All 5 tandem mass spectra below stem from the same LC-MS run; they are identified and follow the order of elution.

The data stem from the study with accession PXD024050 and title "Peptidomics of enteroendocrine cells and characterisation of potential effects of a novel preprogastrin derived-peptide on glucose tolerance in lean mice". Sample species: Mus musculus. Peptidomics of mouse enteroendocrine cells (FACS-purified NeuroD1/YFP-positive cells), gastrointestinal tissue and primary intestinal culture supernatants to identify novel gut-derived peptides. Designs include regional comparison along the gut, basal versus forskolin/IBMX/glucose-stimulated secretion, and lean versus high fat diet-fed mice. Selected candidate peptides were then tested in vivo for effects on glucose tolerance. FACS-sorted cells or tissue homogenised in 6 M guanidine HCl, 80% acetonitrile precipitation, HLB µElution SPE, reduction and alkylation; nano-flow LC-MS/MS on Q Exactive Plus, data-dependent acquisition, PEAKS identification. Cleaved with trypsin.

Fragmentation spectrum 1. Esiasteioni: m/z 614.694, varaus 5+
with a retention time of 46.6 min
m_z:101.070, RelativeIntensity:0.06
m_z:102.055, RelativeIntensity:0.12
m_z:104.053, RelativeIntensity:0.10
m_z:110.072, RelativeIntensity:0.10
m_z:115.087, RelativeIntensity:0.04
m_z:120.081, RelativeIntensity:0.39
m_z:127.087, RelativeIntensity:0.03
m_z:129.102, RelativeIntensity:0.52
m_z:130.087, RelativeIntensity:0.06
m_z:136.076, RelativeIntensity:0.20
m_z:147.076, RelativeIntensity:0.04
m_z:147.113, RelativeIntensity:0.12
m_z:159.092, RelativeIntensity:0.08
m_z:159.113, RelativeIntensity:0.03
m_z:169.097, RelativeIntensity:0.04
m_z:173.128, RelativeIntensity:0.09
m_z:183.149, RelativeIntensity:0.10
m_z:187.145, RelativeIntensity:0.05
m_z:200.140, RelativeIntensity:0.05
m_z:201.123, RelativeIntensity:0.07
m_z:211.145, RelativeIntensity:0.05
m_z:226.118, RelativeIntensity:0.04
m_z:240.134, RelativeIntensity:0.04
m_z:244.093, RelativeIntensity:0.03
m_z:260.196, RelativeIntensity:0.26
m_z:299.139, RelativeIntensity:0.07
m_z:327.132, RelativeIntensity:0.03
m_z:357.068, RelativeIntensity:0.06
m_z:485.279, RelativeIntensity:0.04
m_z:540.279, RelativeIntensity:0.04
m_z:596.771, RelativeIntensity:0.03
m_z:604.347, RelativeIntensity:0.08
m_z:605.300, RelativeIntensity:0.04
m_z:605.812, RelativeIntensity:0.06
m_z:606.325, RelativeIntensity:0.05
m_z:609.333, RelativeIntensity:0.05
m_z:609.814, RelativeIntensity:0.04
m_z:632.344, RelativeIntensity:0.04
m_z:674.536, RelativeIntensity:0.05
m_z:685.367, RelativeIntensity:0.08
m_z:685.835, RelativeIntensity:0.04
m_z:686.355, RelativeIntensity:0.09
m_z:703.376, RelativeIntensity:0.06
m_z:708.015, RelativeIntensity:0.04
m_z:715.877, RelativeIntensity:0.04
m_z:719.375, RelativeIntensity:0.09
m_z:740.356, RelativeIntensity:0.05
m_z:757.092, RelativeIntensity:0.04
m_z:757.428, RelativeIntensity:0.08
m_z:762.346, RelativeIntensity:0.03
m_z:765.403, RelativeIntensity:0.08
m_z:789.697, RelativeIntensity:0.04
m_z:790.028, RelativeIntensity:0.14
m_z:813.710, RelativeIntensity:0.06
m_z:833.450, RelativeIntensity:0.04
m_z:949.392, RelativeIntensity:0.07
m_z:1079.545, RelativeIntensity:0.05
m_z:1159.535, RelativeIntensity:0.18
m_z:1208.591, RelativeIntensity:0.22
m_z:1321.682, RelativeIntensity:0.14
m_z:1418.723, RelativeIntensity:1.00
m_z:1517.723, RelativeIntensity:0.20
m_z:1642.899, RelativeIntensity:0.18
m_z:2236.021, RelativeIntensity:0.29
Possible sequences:
- QKDIFAMDDKSENEPIENEAARYDLK: fairly confident
Monoisotopic mass: 3068.4397 Da; From protein: Succinate--CoA ligase [GDP-forming] subunit beta, mitochondrial (Suclg2, Q9Z2I8); Order not shown by the fragments: Q1-I4, D8-E14, N18-D24
Marked peaks: y12 1418.723, y1-H2O 129.102, b2-H2O++ 120.081, y19 2236.021, y2 260.196, y10 1208.591, immonium Y 136.076, y11 1321.682, immonium E 102.055, y1 147.113, immonium M 104.053, internal-PI-CO 183.149, b6-NH3 686.355, a5 604.347, b6-H2O 685.367, a1 101.070, b6 703.376, y1-NH3 130.087, y9 1079.545, internal-PI 211.145, b5 632.344, b2-NH3 240.134, y9++ 540.279, y20+++ 789.697, b4 485.279, internal-EN 244.093

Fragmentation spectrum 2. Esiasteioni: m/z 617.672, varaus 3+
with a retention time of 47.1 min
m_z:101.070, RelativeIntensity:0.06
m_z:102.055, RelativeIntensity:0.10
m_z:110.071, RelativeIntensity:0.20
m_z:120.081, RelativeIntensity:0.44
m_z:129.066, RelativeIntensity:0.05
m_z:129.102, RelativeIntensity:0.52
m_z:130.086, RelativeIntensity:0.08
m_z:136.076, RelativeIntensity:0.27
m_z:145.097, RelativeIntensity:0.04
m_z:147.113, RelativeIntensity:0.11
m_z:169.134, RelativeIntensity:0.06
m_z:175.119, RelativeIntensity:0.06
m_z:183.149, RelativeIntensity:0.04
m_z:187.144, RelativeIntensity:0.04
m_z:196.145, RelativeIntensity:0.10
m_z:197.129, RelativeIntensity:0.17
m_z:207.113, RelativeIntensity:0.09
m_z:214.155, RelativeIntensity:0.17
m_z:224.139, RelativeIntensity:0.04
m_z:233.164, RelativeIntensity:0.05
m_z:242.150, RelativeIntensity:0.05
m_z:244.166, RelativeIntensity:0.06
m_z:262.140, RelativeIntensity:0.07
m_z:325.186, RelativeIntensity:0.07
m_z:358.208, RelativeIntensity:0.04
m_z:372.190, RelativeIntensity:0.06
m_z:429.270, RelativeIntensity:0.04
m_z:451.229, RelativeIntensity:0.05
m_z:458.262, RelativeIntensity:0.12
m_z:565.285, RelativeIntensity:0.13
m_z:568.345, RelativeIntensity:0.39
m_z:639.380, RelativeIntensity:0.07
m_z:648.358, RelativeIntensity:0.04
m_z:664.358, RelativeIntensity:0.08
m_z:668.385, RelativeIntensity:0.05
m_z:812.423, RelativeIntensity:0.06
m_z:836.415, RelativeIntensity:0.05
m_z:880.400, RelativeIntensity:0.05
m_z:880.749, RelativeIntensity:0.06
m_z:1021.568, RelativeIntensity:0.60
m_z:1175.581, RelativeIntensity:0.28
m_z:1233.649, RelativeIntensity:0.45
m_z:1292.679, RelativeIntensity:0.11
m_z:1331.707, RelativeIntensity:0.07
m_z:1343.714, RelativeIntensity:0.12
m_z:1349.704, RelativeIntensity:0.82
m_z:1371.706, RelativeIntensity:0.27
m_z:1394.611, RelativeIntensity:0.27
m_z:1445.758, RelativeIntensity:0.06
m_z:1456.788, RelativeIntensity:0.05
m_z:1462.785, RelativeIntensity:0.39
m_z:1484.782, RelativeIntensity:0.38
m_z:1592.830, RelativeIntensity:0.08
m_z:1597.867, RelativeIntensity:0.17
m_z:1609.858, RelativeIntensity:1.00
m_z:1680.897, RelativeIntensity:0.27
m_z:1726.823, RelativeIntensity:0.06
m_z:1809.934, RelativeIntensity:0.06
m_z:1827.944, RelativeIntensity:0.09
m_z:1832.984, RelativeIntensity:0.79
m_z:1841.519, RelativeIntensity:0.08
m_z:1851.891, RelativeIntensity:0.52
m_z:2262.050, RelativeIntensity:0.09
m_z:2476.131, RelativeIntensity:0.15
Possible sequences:
- QIFLGGVDKRTQFWR: fairly confident
Monoisotopic mass: 1849.9951 Da; From protein: ADP/ATP translocase 2 (Slc25a5, P51881); Order not shown by the fragments: Q1-I2, G6-D8, K9-W14
Marked peaks: y13 1609.858, y11 1349.704, y7 1021.568, immonium F 120.081, y12 1462.785, a2 214.155, y10 1292.679, y13-NH3 1592.830, b3-NH3 372.190, a1 101.070, y12-NH3 1445.758, b8-H2O 812.423, y1 175.119, b2 242.150, b2-H2O 224.139

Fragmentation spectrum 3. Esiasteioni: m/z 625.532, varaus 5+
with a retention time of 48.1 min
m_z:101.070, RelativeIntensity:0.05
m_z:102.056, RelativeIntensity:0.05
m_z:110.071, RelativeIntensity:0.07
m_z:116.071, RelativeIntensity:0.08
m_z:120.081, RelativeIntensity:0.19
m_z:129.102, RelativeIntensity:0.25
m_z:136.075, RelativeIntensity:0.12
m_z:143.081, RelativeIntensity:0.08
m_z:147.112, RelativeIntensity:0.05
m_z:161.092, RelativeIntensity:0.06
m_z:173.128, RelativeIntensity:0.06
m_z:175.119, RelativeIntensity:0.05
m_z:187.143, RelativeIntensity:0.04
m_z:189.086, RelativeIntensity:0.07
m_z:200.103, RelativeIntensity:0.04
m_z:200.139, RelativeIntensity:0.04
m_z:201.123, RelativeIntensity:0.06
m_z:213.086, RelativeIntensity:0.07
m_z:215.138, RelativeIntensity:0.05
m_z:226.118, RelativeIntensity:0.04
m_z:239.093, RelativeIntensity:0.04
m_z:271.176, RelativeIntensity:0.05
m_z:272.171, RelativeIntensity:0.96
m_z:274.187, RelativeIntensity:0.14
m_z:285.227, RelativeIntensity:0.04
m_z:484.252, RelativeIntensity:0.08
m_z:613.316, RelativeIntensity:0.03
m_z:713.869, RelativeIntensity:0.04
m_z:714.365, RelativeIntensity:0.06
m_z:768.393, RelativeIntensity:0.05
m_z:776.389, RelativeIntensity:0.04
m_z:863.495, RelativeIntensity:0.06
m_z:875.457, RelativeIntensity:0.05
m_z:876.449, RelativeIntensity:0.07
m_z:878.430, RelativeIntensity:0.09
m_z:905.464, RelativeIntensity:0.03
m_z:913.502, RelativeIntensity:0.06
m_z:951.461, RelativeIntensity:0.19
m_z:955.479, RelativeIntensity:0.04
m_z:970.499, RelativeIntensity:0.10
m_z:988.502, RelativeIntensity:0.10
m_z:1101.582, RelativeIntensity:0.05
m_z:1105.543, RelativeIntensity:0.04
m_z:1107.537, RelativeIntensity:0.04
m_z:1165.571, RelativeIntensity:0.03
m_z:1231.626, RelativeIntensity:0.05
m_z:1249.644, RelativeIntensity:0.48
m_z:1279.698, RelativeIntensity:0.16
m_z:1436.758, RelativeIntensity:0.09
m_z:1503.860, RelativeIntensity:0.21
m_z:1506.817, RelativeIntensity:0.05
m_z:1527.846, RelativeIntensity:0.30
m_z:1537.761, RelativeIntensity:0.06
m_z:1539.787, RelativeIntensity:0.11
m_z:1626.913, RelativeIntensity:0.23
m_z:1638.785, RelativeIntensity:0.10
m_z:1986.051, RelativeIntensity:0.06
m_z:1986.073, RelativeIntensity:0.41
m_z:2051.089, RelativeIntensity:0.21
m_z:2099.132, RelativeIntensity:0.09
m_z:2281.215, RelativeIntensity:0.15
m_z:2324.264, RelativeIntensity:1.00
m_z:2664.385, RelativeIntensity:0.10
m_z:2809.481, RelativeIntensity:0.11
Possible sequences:
- STTLRVDQSILTGESVSVTKHTDAIPDPR: fairly confident
Monoisotopic mass: 3122.6208 Da; From protein: Sarcoplasmic/endoplasmic reticulum calcium ATPase 3 (Atp2a3, Q64518); Order not shown by the fragments: S1-T2, T3-S9, T12-G13, E14-V16, S17-I25, P26-D27
Marked peaks: y2 272.171, b9 988.502, b9-H2O 970.499, y13 1436.758, y4 484.252, y16++ 876.449, b2 189.086, immonium H 110.071, a2 161.092, immonium E 102.056, y1 175.119, b10 1101.582, immonium Q 101.070, y18++ 955.479

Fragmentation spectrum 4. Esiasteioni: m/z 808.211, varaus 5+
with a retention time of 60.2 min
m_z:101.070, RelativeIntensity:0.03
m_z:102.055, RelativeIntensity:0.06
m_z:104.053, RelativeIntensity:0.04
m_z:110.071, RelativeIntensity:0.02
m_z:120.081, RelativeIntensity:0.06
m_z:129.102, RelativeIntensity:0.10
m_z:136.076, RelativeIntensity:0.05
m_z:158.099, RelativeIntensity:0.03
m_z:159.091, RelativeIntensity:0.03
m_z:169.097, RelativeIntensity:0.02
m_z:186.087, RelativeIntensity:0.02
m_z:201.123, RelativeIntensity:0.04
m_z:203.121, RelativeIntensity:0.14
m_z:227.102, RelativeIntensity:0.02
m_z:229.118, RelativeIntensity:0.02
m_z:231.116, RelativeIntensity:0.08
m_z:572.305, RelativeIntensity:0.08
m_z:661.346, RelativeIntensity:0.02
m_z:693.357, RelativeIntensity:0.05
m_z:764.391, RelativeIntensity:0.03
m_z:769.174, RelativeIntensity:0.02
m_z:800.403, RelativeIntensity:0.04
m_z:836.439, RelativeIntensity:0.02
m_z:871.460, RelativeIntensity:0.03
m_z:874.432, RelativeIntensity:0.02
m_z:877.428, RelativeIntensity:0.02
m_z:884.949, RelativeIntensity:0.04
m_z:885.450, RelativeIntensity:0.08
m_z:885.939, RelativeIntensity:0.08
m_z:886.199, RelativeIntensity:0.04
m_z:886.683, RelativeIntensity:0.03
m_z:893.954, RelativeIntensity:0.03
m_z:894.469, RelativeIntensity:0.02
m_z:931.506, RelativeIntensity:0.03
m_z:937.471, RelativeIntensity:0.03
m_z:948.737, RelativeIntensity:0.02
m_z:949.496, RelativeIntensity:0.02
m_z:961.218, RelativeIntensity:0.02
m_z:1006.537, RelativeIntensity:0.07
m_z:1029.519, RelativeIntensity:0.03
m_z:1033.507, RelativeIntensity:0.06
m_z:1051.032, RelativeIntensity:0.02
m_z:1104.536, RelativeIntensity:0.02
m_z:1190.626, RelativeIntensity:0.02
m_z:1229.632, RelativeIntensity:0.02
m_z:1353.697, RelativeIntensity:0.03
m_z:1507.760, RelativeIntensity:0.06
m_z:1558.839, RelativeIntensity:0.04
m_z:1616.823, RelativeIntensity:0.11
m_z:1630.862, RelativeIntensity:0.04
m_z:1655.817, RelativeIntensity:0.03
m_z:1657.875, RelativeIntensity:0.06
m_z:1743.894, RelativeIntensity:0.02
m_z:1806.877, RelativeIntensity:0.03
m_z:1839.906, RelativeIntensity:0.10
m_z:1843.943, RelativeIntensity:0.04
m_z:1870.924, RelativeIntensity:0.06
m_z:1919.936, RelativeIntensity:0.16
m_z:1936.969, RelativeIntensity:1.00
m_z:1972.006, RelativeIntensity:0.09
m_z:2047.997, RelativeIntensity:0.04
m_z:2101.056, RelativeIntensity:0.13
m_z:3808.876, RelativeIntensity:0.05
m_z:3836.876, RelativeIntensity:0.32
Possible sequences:
- MVADTISRTEKQVVVEGQEPANFWMALGGKAPYANTK: fairly confident
Monoisotopic mass: 4036.0187 Da; From protein: Villin-1 (Vil1, Q62468); Order not shown by the fragments: M1-V2, A3-R8, T9-E10, K11-V14, E16-G17, N22-F23, M25-L27, G29-K30, P32-K37
Marked peaks: y18 1936.969, y18-NH3 1919.936, a2 203.121, b19 2101.056, y17 1839.906, y1-H2O 129.102, b18 1972.006, b2 231.116, b16-NH3++ 885.450, y10 1006.537, y14 1507.760, b15 1657.875, y19++ 1033.507, immonium E 102.055, immonium F 120.081, y6 693.357, immonium Y 136.076, b14 1558.839, immonium M 104.053, internal-IS 201.123, y16++ 884.949, y19-H2O 2047.997, b17 1843.943, y7 764.391, immonium W 159.091, immonium Q 101.070, y9-H2O 931.506, internal-GQ 186.087, internal-PA 169.097, b10 1104.536, y13++ 661.346, b19++ 1051.032, y9 949.496, internal-VE 229.118, b8 874.432, internal-EP 227.102

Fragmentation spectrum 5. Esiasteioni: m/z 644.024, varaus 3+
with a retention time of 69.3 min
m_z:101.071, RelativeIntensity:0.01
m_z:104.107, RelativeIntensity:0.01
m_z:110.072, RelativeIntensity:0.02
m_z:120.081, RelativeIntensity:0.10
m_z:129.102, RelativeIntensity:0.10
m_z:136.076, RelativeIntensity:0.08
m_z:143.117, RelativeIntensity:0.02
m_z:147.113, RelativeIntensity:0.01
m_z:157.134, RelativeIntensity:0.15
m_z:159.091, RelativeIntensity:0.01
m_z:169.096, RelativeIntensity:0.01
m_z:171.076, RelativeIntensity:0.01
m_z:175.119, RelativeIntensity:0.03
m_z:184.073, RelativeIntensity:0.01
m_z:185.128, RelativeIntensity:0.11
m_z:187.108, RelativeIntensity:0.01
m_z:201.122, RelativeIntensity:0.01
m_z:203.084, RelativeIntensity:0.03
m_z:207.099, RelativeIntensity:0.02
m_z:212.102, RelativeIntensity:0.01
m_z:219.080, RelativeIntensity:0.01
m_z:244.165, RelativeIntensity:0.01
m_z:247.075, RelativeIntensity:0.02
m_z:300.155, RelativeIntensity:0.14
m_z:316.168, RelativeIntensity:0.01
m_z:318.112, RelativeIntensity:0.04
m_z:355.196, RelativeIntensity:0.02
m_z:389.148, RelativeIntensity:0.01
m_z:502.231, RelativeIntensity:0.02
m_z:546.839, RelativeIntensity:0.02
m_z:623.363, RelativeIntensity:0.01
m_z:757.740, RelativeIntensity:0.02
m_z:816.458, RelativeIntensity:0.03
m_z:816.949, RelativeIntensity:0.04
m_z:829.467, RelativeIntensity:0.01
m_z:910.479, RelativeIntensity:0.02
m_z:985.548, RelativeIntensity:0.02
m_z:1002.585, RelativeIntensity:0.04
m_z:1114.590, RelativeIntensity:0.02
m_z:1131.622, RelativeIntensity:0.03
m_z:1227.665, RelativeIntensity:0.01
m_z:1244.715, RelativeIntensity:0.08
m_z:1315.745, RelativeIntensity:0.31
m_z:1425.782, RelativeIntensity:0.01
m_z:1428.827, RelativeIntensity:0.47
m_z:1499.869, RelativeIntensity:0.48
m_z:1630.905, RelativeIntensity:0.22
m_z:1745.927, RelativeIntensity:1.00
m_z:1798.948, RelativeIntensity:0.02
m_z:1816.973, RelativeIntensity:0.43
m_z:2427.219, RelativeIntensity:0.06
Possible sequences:
- LADMALALESARLLTWR: confident
Monoisotopic mass: 1929.0506 Da; From protein: Short-chain specific acyl-CoA dehydrogenase, mitochondrial (Acads, Q07417); Order not shown by the fragments: S10-W16
Marked peaks: y15 1745.927, y13 1499.869, y12 1428.827, y16 1816.973, y11 1315.745, y14 1630.905, a2 157.134, b3 300.155, b2 185.128, y10 1244.715, y8 1002.585, internal-ADM 318.112, y9 1131.622, y1 175.119, internal-MA 203.084, y8-NH3 985.548, y9-NH3 1114.590, y16-H2O 1798.948, internal-DM 247.075, b5 502.231, internal-ADMA 389.148, internal-DM-CO 219.080, immonium W 159.091, internal-MAL 316.168